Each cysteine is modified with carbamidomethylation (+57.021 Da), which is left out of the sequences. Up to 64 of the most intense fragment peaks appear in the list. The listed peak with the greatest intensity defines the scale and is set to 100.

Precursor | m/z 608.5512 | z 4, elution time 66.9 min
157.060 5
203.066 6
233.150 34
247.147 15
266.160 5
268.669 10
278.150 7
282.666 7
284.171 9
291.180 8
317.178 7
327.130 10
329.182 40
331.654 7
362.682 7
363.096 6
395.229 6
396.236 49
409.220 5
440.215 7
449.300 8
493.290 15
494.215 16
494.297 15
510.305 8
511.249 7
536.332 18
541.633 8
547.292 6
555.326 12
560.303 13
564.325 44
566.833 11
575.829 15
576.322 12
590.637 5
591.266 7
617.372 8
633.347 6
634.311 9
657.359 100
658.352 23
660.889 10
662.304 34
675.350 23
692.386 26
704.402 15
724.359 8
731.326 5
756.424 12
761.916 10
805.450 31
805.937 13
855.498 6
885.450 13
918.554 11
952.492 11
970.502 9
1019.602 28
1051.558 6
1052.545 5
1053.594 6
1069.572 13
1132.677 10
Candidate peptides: {"RGLS(+79.97)PACSDSSTLTLIHSALHK": 0.99}
Modified residues: phosphorylation on S4
Calculated monoisotopic mass: 2430.1727 Da
Explained intensity: 44%
Cleavages seen: 13 of 21
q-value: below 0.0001
From protein: Rootletin (Crocc, Q8CJ40)
Position in protein: 510-531
Taxon: Mus musculus
Observed mass: 2430.176 Da
Explained peaks:
284.171 → y2
555.326 → y5
692.386 → y6
918.554 → y8
1019.602 → y9
510.305 → y9 2+
1132.677 → y10
617.372 → y11 2+
660.889 → y12 2+
704.402 → y13 2+
761.916 → y14 2+
885.450 → y16 2+
590.637 → y16 3+
494.215 → b4
591.266 → b5
662.304 → b6
331.654 → b6 2+
266.160 → y2-H2O
396.236 → b4-H3PO4
493.290 → b5-H3PO4
247.147 → b5-H3PO4 2+
564.325 → b6-H3PO4
282.666 → b6-H3PO4 2+
724.359 → b7-H3PO4
362.682 → b7-H3PO4 2+
634.311 → a6
203.066 → int(SD)
363.096 → int(CSD)
409.220 → int(IHSA)

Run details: Sample species: Mus musculus. The sample: strain: C57; material: sensorimotor cortex homogenate; treatment: alpha-synuclein preformed fibrils; time: 3 months post-injection; extract: phosphopeptide enrichment (PolyMAC). Digest: trypsin. Mass spectrometer Orbitrap Fusion Lumos, fragmentation HCD.